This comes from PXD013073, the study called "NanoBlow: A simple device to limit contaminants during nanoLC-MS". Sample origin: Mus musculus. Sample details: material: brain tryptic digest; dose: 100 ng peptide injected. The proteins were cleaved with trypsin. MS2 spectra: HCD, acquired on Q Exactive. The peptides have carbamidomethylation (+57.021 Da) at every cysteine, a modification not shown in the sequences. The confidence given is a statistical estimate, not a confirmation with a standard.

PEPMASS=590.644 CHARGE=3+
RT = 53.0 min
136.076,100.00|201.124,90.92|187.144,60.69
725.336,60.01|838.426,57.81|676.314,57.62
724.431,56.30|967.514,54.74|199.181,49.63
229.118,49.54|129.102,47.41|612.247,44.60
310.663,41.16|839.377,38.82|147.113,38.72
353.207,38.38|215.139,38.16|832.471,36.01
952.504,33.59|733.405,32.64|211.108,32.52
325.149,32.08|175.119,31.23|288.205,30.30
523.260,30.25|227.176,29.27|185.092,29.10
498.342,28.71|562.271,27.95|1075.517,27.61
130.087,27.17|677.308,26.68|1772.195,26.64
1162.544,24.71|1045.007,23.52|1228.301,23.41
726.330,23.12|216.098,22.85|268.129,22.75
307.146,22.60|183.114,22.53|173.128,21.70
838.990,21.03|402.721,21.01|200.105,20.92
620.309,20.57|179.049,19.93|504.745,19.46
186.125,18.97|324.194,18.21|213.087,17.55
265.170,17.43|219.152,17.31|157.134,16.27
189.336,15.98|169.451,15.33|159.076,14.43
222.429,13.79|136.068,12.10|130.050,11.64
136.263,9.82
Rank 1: TGHINPLVVYGGPCTGK - 0.99
Calculated mass: 1768.8930 Da; Matched intensity: 27%; Cleavages seen: 9 of 16; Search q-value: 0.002; Protein match: NACHT and WD repeat domain-containing protein 2 (Nwd2, Q6P5U7); Protein positions: 406-422; Taxon: Mus musculus; Order not fixed by the main ion series: T1-G2, H3-N5, P13-G16
Identified fragments: imm(Y) at 136.076, y7 at 676.314, y1-H2O at 129.102, b6²⁺ at 310.663, y8 at 839.377, y1 at 147.113, b8 at 832.471, b7 at 733.405, b5 at 523.260, y5 at 562.271, y1-NH3 at 130.087, b6 at 620.309, y2-H2O at 186.125, b2 at 159.076